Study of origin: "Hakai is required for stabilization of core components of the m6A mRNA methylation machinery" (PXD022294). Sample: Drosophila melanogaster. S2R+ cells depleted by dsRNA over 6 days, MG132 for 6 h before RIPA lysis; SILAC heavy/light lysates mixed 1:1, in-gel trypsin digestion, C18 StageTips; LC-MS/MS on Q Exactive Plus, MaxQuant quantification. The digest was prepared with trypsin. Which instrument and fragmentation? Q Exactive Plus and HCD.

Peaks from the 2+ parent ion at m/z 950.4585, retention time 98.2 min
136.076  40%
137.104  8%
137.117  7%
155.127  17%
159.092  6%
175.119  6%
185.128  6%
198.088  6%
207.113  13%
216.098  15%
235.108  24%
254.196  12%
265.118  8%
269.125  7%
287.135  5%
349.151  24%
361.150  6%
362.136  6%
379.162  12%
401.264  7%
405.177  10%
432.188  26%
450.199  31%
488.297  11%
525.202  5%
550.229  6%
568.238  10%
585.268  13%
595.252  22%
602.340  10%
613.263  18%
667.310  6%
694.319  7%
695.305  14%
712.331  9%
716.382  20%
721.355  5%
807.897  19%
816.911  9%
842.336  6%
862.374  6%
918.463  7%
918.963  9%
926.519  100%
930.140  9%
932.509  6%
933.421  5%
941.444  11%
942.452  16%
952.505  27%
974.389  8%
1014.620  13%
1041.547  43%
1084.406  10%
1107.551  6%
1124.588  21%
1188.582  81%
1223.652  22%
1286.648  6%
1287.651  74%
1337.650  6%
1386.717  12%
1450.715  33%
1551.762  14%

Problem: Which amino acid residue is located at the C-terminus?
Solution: Lysine, symbol K.

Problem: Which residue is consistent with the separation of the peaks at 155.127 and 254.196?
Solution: A residue mass of 99.068, that of valine (V), matches the observed gap of 99.069.

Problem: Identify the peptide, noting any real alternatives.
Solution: YANTYVM(ox)DPINNSFVK(+8) 99%

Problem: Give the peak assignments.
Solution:
- immonium Y, 136.076
- y1-H2O+, 137.117
- y1+, 155.127
- NT-H2O internal, 198.088
- a2+, 207.113
- NT internal, 216.098
- b2+, 235.108
- y2+, 254.196
- TY internal, 265.118
- ANT-H2O internal, 269.125
- ANT internal, 287.135
- b3+, 349.151
- NTY-H2O internal, 361.150
- VM(ox)D internal, 362.136
- NTY internal, 379.162
- y3+, 401.264
- b4-H2O+, 432.188
- b4+, 450.199
- y4+, 488.297
- YVM(ox)D internal, 525.202
- a5+, 585.268
- b5-H2O+, 595.252
- y5+, 602.340
- b5+, 613.263
- b6-H2O+, 694.319
- b6-NH3+, 695.305
- b6+, 712.331
- y6+, 716.382
- b7-NH3+, 842.336
- prec-CH4SO++, 918.463
- prec-CH4SO++ 13C, 918.963
- y8+, 926.519
- prec-H2O++, 941.444
- b8+, 974.389
- y9+, 1041.547
- y10-CH4SO+, 1124.588
- y10+, 1188.582
- y11-CH4SO+, 1223.652
- y11+, 1287.651
- y12-CH4SO+, 1386.717
- y12+, 1450.715
- y13+, 1551.762